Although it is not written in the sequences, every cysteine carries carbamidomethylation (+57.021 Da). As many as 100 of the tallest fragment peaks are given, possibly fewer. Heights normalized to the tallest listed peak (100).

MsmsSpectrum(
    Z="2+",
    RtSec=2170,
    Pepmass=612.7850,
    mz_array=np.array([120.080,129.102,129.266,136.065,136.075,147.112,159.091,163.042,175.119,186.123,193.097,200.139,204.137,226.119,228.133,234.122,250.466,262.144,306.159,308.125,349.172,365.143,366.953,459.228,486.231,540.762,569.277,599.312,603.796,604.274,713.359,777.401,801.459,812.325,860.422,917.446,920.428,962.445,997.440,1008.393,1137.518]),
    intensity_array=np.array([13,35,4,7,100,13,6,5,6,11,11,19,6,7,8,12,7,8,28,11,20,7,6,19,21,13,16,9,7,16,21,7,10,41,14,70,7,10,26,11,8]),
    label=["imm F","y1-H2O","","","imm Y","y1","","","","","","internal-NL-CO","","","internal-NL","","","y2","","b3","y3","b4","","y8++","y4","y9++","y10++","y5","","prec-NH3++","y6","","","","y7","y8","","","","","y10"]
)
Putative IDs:
1. SGYGFNLHSDK (confidence 99%)
Mods: none; Molecular formula: C54H77N15O18; Precursor error: -1.3 ppm; Protein match: Na(+)/H(+) exchange regulatory cofactor NHE-RF1 (NHERF1, O14745); Taxon: Homo sapiens; Residues the ladder does not order: none

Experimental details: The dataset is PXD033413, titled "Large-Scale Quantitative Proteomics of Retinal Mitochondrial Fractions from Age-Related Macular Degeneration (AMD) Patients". Organism: Homo sapiens. Sample details: material: retinal pigment epithelium, organelle-enriched fraction; clinical group: no AMD (Minnesota Grading System stage 1). The protein sample was treated with trypsin for digestion. Run on Orbitrap Fusion Lumos.